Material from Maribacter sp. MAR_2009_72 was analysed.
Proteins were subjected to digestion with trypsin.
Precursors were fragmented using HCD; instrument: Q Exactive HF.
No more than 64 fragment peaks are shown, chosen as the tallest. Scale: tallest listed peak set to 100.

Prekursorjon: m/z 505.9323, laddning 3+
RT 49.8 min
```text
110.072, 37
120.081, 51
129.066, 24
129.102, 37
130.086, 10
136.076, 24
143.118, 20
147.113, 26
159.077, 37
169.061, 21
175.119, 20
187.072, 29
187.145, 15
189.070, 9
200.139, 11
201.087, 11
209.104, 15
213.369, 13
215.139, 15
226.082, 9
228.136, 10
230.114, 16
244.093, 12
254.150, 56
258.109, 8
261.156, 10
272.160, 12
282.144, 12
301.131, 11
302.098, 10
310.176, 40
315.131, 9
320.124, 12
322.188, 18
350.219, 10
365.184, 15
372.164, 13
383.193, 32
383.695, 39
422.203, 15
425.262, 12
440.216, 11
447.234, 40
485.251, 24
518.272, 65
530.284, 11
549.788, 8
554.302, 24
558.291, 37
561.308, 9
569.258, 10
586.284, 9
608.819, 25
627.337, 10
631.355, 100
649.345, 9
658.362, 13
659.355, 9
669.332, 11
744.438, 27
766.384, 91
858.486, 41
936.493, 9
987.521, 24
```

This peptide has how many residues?
Residues: 14.

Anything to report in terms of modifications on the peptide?
No, none.

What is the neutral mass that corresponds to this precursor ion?
Neutral mass: 1514.775 Da; formula: (m/z − 1.00728) × 3.

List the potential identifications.
1) EGITGAENILAHYK (0.99)

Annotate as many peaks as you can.
110.072 is imm. H | 129.066 is internal GA | 129.102 is y_1-H2O+ | 130.086 is y_1-NH3+ | 136.076 is imm. Y | 147.113 is y_1+ | 159.077 is a_2+ | 169.061 is b_2-H2O+ | 187.072 is b_2+ | 187.145 is internal IT-CO | 200.139 is internal NI-CO | 201.087 is internal AE | 209.104 is internal AH | 215.139 is internal IT | 226.082 is internal EN-H2O | 228.136 is internal NI | 230.114 is internal TGA | 244.093 is internal EN | 258.109 is internal GAE | 272.160 is a_3+ | 282.144 is b_3-H2O+ | 301.131 is internal HY | 310.176 is y_2+ | 315.131 is internal AEN | 322.188 is internal LAH | 372.164 is internal AHY | 383.193 is b_4-H2O+ | 440.216 is b_5-H2O+ | 447.234 is y_3+ | 485.251 is internal LAHY | 518.272 is y_4+ | 549.788 is y_10-NH3++ | 558.291 is y_10++ | 608.819 is y_11++ | 631.355 is y_5+ | 744.438 is y_6+ | 858.486 is y_7+ | 987.521 is y_8+
Apparently also in the isolation window: MGEDFGIPDEHIR [z=3] - 175.119 is y_1+ | 189.070 is b_2+ | 425.262 is y_3+ | 554.302 is y_4+ | 669.332 is y_5+ | 766.384 is y_6+ | 936.493 is y_8+